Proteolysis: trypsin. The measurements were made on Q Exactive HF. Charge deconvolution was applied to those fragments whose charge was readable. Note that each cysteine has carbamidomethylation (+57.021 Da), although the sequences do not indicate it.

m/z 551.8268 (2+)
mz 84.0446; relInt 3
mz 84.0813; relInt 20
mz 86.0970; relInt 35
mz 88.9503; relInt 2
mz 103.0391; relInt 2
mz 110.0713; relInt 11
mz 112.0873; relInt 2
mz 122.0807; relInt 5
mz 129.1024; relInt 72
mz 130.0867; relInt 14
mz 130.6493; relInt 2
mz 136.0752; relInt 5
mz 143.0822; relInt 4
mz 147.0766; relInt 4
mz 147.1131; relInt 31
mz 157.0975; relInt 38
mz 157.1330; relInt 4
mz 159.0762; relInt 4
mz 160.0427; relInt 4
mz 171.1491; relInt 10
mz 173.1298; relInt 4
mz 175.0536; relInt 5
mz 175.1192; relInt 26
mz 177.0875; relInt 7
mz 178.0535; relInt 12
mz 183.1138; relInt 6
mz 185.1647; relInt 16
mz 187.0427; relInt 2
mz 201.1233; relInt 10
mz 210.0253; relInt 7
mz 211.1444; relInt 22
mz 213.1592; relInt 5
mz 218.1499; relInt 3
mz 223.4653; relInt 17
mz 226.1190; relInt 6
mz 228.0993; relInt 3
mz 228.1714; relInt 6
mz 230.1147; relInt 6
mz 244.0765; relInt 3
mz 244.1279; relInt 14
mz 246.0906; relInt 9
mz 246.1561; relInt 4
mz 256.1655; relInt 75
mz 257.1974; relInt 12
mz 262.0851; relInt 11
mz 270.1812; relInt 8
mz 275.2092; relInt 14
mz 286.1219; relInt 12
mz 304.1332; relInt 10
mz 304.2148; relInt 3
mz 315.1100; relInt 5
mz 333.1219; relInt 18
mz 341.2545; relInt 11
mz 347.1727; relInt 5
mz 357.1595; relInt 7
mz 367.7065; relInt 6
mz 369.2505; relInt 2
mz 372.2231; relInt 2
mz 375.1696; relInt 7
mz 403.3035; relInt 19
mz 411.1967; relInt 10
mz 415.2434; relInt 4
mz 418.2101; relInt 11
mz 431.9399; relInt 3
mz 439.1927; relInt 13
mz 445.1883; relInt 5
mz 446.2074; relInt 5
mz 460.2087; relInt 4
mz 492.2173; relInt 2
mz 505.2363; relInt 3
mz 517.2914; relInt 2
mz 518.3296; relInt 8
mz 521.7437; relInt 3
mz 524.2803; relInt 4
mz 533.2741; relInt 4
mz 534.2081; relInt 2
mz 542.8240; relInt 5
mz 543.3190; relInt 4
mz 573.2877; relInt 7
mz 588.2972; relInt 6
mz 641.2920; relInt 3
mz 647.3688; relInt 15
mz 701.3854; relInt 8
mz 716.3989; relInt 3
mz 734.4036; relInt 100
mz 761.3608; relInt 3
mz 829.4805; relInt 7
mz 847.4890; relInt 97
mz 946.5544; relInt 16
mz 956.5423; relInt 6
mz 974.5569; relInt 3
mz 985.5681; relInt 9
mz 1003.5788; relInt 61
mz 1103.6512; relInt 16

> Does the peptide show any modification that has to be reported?
No.

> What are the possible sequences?
VGVLSEDKKK (confidence 99%)

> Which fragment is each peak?
84.0446 (imm E-H2O), 84.0813 (imm K-NH3), 86.0970 (imm L/I), 129.1024 (a(2)), 130.0867 (y(1)-NH3), 147.1131 (y(1)), 157.0975 (b(2)), 173.1298 (int(LS-CO)), 183.1138 (int(LS-H2O)), 185.1647 (int(VL-CO)), 201.1233 (int(LS)), 213.1592 (int(VL)), 228.1714 (a(3)), 244.1279 (int(DK)), 256.1655 (b(3)), 257.1974 (y(2)-H2O), 270.1812 (int(GVL)), 275.2092 (y(2)), 341.2545 (a(4)), 367.7065 (y(6)²⁺), 369.2505 (b(4)), 372.2231 (int(DKK)), 403.3035 (y(3)), 415.2434 (y(7)-H2O²⁺), 518.3296 (y(4)), 542.8240 (parent-H2O²⁺), 543.3190 (parent-NH3²⁺), 647.3688 (y(5)), 716.3989 (y(6)-H2O), 734.4036 (y(6)), 829.4805 (y(7)-H2O), 847.4890 (y(7)), 946.5544 (y(8)), 956.5423 (b(9)), 985.5681 (y(9)-H2O), 1003.5788 (y(9))

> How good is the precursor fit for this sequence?
Using the theoretical m/z of 551.8270, one obtains an error of -0.3 ppm.

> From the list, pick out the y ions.
y1, y2, y3, y4, y5, y6, y7, y8 and y9.